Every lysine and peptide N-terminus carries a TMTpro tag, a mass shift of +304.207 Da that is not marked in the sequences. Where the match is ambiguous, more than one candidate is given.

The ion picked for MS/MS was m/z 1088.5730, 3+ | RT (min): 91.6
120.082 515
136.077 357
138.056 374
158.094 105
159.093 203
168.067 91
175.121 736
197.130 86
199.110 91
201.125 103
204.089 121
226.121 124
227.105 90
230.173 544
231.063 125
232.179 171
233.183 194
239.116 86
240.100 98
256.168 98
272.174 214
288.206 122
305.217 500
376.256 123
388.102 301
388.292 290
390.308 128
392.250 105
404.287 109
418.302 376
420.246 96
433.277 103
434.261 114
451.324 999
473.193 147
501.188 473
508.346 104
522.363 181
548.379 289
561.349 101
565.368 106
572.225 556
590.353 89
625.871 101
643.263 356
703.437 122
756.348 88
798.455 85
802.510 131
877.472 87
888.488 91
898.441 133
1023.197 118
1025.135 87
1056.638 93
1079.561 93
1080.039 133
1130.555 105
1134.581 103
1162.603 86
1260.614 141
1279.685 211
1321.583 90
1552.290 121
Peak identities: 175.121 -> y1; 561.349 -> y9^2; 625.871 -> y10^2; 376.256 -> b1; 590.353 -> b3; 703.437 -> b4; 802.510 -> b5; 158.094 -> y1-NH3; 159.093 -> immonium W; 305.217 -> whole tag
Proposed sequence: AVDLVWEEEPAPEEDEPLLLQRPER
Posterior probability: 90%
PTMs: only the fixed ones; Elemental formula: C139[13C]7H228N34[15N]2O48; Theoretical neutral mass: 3262.6682 Da; Precursor error: +8.9 ppm; Explained intensity: 18%; Backbone bonds with an ion: 7 of 24; Protein match: U3 small nucleolar RNA-associated protein 14 homolog A (Utp14a, Q640M1); Protein's organism: Mus musculus; Order not fixed by the main ion series: V2-D3, W6-D15, P17-E24

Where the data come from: The sample is from Mus musculus. Sample details: run type: fraction series; material: neocortex; fraction: basic pH fraction 42. Digested with trypsin. Spectra from Orbitrap Exploris 480, fragmentation method HCD.